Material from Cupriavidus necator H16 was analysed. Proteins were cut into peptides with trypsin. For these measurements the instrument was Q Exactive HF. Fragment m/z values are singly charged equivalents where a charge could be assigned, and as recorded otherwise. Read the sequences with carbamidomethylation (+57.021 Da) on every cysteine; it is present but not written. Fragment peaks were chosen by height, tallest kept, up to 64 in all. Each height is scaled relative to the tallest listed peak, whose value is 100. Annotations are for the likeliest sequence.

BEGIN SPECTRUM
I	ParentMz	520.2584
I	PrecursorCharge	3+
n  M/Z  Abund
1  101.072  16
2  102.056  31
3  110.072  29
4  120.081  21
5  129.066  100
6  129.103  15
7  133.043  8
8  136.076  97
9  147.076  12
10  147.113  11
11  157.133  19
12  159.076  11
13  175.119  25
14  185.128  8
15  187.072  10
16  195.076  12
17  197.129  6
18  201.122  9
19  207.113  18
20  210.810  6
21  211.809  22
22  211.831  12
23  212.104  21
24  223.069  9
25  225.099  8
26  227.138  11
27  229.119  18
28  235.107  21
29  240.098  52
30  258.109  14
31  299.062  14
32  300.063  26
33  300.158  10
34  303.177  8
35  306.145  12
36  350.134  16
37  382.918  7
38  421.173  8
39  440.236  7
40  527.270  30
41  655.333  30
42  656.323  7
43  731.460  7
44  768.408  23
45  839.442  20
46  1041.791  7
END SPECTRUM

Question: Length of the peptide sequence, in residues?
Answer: Length: 13 residues.

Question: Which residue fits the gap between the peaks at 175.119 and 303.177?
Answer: The gap is 128.058, which matches glutamine (Q), residue mass 128.059.

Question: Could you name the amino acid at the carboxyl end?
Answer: Arginine, written R.

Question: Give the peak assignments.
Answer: y1 +R at 175.119 | y2 +Q at 303.177 | y3 +H at 440.236 | y4 +S at 527.270 | y5 +Q at 655.333 | y6 +L at 768.408 | y7 +A at 839.442 | b2 +EQ at 258.109 | b2-H2O at 240.098 | a1 at 102.056 | internal AL-CO at 157.133 | internal DA-CO at 159.076 | internal AL at 185.128 | internal DA at 187.072 | internal LD-CO at 201.122 | internal AY-CO at 207.113 | internal SH at 225.099 | internal LD at 229.119 | internal AY at 235.107 | internal LDA at 300.158 | internal AYA at 306.145 | internal DAY at 350.134 | internal DAYA at 421.173 | Q immonium at 101.072 | H immonium at 110.072 | Y immonium at 136.076

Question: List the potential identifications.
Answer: EQLDAYALQSHQR
Match confidence: 99%
Lower-ranked matches: nothing close

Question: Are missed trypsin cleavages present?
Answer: Missed sites: 0.

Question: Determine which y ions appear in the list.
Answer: y1, y2, y3, y4, y5, y6 and y7.

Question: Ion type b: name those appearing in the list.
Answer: b2.